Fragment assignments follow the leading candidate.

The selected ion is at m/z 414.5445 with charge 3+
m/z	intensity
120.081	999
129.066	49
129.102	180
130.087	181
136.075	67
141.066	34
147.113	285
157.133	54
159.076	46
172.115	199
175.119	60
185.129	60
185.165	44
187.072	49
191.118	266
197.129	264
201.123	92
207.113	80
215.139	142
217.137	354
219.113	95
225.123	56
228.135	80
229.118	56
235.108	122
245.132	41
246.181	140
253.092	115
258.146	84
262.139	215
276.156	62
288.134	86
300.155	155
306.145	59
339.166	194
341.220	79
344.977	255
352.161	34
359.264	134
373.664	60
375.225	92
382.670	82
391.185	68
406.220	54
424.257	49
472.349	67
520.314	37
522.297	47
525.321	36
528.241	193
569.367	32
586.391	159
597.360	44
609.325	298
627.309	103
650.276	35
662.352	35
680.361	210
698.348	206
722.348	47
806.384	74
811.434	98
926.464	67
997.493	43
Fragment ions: 147.113 = y1 +K, 276.156 = y2 +E, 391.185 = y3 +D, 528.241 = y4 +H, 627.309 = y5 +V, 698.348 = y6 +A, 811.434 = y7 +L, 406.220 = y7^2, 926.464 = y8 +D, 997.493 = y9 +A, 245.132 = b2 +ML, 129.102 = y1-18, 130.087 = y1-17, 258.146 = y2-18, 217.137 = a2, 300.155 = internal LAD, 352.161 = internal VHD
First choice: MLADLAVHDEK, 0.99
Modifications: none
Elemental formula: C53H88N14O18S
Theoretical neutral mass: 1240.6122 Da
Precursor mass error: -0.4 ppm
Share of listed intensity explained: 28%
Bonds covered: 9 of 10
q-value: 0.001
Measured neutral mass: 1240.612 Da

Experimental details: The proteins were cleaved with trypsin. These are HCD spectra acquired on Q Exactive HF.